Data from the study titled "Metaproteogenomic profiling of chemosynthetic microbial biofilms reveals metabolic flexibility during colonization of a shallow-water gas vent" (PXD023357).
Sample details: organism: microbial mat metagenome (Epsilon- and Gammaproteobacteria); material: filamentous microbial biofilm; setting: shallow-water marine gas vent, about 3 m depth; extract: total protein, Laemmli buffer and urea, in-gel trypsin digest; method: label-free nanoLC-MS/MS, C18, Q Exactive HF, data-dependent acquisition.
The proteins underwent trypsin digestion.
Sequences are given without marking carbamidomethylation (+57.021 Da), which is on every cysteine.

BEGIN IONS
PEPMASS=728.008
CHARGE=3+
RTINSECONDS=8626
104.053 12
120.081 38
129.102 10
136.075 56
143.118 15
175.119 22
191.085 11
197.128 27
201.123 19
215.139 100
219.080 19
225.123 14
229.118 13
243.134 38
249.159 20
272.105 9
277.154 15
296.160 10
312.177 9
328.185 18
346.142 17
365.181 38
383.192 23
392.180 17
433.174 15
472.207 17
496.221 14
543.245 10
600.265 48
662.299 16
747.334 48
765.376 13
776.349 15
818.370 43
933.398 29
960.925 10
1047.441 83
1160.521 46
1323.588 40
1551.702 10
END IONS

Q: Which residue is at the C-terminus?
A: Arginine, i.e. R.

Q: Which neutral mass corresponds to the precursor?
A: It is 2181.002 Da, since (m/z − 1.00728) × 3 gives that value.

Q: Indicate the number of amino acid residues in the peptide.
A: Residue count: 19.

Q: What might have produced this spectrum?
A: ELASMVDIYINDAFGACHR (99%)

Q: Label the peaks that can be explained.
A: 215.139 -> a2, 1047.441 -> y9, 136.075 -> imm. Y, 600.265 -> y5, 747.334 -> y6, 1160.521 -> y10, 818.370 -> y7, 1323.588 -> y11, 120.081 -> imm. F, 243.134 -> b2, 933.398 -> y8, 383.192 -> b4-18, 175.119 -> y1, 249.159 -> int. IY-28, 201.123 -> int. DI-28, 219.080 -> int. SM, 328.185 -> int. VDI, 346.142 -> int. MVD, 472.207 -> y3, 392.180 -> int. DIY, 662.299 -> y11(2+), 776.349 -> y13(2+), 433.174 -> int. SMVD, 277.154 -> int. IY, 225.123 -> b2-18, 229.118 -> int. DI, 104.053 -> imm. M, 191.085 -> int. SM-28, 543.245 -> y4, 1551.702 -> y13, 296.160 -> b3-18, 312.177 -> y2